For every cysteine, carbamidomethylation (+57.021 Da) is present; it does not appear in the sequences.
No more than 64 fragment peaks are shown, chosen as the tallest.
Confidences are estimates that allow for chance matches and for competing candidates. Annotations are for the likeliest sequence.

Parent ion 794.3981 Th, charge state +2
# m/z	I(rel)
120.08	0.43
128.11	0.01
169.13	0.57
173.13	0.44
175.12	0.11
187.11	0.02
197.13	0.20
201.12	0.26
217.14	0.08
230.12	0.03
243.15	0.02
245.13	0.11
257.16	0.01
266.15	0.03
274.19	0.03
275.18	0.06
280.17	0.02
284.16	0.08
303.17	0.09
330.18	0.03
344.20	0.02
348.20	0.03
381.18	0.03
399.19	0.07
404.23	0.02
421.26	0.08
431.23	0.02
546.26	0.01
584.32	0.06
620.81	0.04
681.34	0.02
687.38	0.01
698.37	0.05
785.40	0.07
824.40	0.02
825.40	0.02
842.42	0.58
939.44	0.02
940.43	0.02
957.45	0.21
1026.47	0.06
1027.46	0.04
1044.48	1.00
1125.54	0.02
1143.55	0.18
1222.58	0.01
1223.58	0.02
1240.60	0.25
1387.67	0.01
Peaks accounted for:
175.12	y1 +R
274.19	y2 +V
421.26	y3 +F
584.32	y4 +Y
698.37	y5 +N
785.40	y6 +S
842.42	y7 +G
957.45	y8 +D
1044.48	y9 +S
1143.55	y10 +V
1240.60	y11 +P
620.81	y11++
1387.67	y12 +F
201.12	b2 +SL
348.20	b3 +F
257.16	y2-NH3
404.23	y3-NH3
681.34	y5-NH3
824.40	y7-H2O
825.40	y7-NH3
939.44	y8-H2O
1026.47	y9-H2O
1027.46	y9-NH3
1125.54	y10-H2O
1223.58	y11-NH3
330.18	b3-H2O
173.13	a2
169.13	internal PV-CO
187.11	internal VS
197.13	internal PV
217.14	internal FP-CO
245.13	internal FP
266.15	internal PVS-H2O
284.16	internal PVS
344.20	internal FPV
399.19	internal PVSD
431.23	internal FPVS
120.08	imm F
Proposed peptide: SLFPVSDGSNYFVR, probability 0.99
Elemental formula: C73H106N18O22
Calculated mass: 1586.7729 Da
Explained intensity: 94%

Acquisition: Sample source (organism): Homo sapiens. Fragmentation type: HCD.